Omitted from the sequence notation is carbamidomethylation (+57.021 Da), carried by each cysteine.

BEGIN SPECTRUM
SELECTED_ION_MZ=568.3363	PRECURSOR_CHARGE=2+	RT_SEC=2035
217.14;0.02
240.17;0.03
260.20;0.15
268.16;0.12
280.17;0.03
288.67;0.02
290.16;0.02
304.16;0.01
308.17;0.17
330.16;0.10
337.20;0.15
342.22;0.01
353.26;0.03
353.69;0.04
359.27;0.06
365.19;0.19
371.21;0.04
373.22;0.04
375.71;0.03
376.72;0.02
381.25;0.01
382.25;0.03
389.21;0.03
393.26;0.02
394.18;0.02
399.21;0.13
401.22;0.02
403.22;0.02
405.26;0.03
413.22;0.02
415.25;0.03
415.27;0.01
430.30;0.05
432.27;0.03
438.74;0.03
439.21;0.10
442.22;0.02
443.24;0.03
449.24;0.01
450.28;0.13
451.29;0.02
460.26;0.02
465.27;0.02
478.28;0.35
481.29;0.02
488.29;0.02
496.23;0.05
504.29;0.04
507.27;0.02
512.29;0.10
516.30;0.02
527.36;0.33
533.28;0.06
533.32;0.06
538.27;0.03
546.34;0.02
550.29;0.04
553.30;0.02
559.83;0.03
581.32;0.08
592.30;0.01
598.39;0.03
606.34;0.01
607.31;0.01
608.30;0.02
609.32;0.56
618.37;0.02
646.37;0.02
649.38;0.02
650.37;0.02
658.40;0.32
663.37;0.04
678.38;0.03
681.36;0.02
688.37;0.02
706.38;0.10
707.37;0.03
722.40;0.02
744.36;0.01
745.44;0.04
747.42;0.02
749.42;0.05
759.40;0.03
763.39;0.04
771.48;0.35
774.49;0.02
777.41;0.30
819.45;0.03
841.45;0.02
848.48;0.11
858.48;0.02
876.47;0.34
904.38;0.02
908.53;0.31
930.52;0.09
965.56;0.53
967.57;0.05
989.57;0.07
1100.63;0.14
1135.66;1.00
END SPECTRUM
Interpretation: GIGHLMPAVIK (confidence 0.99)
Modifications: none
Theoretical neutral mass: 1134.6583 Da
Explained intensity: 76%
Species: Caulobacter vibrioides
Peak labels: 260.20 [y2]; 268.16 [internal PAV]; 308.17 [internal IGH]; 337.20 [a4]; 353.69 [b7 2+]; 359.27 [y3]; 365.19 [b4]; 381.25 [internal PAVI]; 389.21 [b8 2+]; 399.21 [internal MPAV]; 430.30 [y4]; 438.74 [b9 2+]; 439.21 [internal GHLM]; 450.28 [a5]; 460.26 [b5-H2O]; 478.28 [b5]; 527.36 [y5]; 581.32 [a6]; 609.32 [b6]; 658.40 [y6]; 678.38 [a7]; 688.37 [b7-H2O]; 706.38 [b7]; 749.42 [a8]; 759.40 [b8-H2O]; 771.48 [y7]; 777.41 [b8]; 848.48 [a9]; 858.48 [b9-H2O]; 876.47 [b9]; 908.53 [y8]; 965.56 [y9]; 989.57 [b10]; 1135.66 [prec]

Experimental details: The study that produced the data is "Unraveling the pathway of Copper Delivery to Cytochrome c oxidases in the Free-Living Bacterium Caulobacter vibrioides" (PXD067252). Organism of origin: Caulobacter vibrioides NA1000. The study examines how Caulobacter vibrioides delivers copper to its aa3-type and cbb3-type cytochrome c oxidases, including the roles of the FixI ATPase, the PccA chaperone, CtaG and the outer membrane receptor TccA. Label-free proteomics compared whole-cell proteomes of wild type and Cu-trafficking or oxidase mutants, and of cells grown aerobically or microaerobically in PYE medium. Sample conditions: strain: NA1000; material: whole cells. Proteins were digested with trypsin. The measurements were made on timsTOF Pro.